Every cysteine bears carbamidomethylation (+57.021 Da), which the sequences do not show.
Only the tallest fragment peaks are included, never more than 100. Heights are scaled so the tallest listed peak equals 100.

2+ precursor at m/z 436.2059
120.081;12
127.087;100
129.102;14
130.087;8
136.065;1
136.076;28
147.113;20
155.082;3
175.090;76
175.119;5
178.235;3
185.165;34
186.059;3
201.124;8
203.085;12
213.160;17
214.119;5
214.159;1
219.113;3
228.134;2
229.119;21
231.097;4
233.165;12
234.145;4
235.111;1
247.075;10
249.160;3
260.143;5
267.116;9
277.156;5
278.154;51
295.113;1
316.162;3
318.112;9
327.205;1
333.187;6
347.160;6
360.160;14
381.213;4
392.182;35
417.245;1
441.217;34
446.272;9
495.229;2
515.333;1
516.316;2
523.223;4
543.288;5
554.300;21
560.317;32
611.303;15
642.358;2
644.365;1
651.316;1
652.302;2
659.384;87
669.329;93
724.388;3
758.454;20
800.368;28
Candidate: AMDLYMK, strong or AMDYLMK, very weak
The fragments do not clearly separate these candidates.
Share of listed intensity explained: 56% | Bonds covered: 6 of 6 | Precursor neutral mass: 870.397 Da | Order not shown by the fragments: none
Peak identities (top candidate): {"129.10": "y1-H2O+", "130.09": "y1-NH3+", "136.08": "imm Y", "147.11": "y1+", "175.09": "a2+", "201.12": "internal-DL-CO", "203.09": "b2+", "229.12": "internal-DL", "247.08": "internal-MD", "249.16": "internal-LY-CO", "260.14": "y2-H2O+", "267.12": "internal-YM-CO", "277.16": "internal-LY", "278.15": "y2+", "295.11": "internal-YM", "318.11": "b3+", "360.16": "internal-MDL", "392.18": "internal-DLY", "441.22": "y3+", "523.22": "internal-MDLY", "554.30": "y4+", "651.32": "y5-H2O+", "652.30": "y5-NH3+", "669.33": "y5+", "800.37": "y6+"}

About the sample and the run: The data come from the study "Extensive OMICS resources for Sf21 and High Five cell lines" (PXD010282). The study covers Spodoptera frugiperda and Trichoplusia ni. Sample conditions: strain: High Five; material: cells; extract: tryptic peptides, high pH reversed-phase prefractionated; method: MaxQuant Andromeda peak list, HCD FTMS. The digesting enzyme was trypsin. Note that fragments of known charge are reported as if singly charged.